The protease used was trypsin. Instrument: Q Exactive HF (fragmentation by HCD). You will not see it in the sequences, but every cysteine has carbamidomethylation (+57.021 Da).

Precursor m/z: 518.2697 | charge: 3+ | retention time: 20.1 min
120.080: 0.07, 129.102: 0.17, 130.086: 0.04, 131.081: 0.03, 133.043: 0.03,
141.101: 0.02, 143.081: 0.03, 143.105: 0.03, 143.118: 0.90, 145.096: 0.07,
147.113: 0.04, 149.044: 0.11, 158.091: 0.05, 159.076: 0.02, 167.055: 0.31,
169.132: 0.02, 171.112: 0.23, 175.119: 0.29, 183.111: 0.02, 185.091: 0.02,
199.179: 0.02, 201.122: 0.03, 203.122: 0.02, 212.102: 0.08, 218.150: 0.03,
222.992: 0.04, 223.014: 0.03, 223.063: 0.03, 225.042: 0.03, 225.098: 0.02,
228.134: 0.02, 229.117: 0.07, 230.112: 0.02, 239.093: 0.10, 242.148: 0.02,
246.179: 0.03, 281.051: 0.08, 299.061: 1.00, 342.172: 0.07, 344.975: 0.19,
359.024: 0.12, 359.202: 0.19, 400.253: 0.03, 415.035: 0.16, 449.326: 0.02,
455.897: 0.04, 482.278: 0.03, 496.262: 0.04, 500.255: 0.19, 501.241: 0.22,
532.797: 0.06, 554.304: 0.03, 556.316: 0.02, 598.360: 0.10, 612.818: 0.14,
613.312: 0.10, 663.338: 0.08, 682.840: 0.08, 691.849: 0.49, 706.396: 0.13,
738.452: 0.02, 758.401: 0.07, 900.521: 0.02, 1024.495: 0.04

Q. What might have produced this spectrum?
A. GLGTCTTRPIHPSR
Confidence: 0.99

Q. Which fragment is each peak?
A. 131.081 -> GT-CO internal, 133.043 -> imm C(cam), 143.118 -> a2, 158.091 -> y1-NH3, 159.076 -> GT internal, 171.112 -> b2, 175.119 -> y1, 185.091 -> PS internal, 228.134 -> b3, 342.172 -> y3-NH3, 359.202 -> y3, 482.278 -> y8^2, 496.262 -> y4, 532.797 -> y9^2, 612.818 -> y10^2, 663.338 -> y11^2, 682.840 -> y12-H2O^2, 691.849 -> y12^2, 706.396 -> y6

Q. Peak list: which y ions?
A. y1, y3, y4, y6, y8, y9, y10, y11 and y12.